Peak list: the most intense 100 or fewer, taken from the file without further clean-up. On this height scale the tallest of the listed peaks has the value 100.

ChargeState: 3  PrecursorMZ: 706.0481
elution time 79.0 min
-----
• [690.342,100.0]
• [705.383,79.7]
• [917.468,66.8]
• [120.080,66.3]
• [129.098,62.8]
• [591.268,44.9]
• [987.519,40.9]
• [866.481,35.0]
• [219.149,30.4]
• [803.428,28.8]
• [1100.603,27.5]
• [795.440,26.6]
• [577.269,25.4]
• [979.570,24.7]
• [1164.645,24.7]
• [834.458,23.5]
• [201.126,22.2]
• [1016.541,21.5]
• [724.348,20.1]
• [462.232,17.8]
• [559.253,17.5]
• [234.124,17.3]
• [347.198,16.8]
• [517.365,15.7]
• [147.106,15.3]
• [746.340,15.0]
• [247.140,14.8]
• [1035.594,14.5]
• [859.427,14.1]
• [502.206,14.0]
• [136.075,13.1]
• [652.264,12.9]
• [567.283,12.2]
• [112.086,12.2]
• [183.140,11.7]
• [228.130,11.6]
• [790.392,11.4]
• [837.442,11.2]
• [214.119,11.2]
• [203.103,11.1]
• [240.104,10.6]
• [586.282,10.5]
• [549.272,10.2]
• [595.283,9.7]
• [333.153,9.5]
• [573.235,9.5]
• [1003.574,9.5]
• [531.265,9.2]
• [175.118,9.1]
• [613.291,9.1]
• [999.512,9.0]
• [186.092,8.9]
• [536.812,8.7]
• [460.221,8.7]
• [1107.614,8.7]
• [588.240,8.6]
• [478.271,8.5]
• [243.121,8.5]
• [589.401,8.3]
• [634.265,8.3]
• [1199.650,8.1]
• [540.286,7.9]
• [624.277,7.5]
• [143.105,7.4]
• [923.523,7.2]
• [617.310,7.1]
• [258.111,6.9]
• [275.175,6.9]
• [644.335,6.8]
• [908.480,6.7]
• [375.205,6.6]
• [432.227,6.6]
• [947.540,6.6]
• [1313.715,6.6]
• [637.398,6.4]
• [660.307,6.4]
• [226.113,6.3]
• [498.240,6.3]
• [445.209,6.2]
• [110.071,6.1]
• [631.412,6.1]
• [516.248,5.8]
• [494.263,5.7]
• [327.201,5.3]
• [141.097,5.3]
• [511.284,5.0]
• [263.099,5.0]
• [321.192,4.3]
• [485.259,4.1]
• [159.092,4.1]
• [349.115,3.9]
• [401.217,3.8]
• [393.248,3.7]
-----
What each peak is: 112.09 -> R-NH3 immonium, 175.12 -> y1, 327.20 -> int IVN, 445.21 -> y4-NH3, 462.23 -> y4, 485.26 -> b9-H2O 2+, 494.26 -> b9 2+, 516.25 -> int PGM(+15.99)TL, 591.27 -> y5, 644.34 -> b6, 690.34 -> y6, 803.43 -> y7, 917.47 -> y8, 923.52 -> b9-CH4SO, 987.52 -> b9, 999.51 -> y9-NH3, 1016.54 -> y9, 1100.60 -> b10, 1313.72 -> b12
Best candidate: IKPGM(+15.99)TLTEIVNIVEDATR
Confidence: 98%
Alternative assignments: none
Share of listed intensity explained: 29% | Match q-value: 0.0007 | Observed mass: 2115.122 Da | Residues whose order the peaks leave open: I1-T6, L7-E9, D16-T18

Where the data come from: The proteins had been digested by trypsin.